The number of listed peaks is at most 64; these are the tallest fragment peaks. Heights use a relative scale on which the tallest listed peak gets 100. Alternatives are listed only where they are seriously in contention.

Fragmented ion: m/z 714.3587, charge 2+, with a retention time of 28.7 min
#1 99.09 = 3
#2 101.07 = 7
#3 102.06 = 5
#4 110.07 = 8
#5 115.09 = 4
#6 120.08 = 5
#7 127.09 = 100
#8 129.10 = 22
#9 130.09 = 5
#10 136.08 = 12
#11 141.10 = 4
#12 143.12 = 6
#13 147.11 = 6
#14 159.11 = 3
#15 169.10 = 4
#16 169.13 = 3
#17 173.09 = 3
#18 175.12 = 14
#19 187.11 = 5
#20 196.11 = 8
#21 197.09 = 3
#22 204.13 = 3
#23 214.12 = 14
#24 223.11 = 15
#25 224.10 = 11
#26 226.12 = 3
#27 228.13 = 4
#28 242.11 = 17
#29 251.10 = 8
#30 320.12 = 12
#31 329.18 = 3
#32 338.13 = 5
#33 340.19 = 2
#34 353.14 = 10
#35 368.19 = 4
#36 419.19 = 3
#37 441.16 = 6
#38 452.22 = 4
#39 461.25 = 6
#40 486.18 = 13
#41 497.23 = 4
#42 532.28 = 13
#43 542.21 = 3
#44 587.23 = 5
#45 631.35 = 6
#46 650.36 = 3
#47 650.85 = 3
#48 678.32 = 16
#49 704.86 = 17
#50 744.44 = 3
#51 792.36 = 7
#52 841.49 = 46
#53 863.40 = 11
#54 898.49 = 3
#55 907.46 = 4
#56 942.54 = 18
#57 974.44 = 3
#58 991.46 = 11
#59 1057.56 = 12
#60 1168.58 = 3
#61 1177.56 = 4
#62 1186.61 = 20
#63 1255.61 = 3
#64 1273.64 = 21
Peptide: (+57.02)-PSEDTPLVAGSAAR, probability 75%
Measured neutral mass: 1426.703 Da
Labelled peaks: 102.06 -> imm E, 127.09 -> a1, 175.12 -> y1, 214.12 -> a2, 224.10 -> b2-H2O, 228.13 -> VAG internal, 242.11 -> b2, 353.14 -> b3-H2O, 461.25 -> y5, 486.18 -> b4, 532.28 -> y6, 587.23 -> b5, 631.35 -> y7, 744.44 -> y8, 841.49 -> y9, 942.54 -> y10, 1057.56 -> y11, 1186.61 -> y12, 1273.64 -> y13

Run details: The sample was prepared from Phaeodactylum tricornutum. Experimental condition: material: cells. Enzymatic digestion was performed using trypsin. The mass spectrometer used for acquisition was Q Exactive Plus.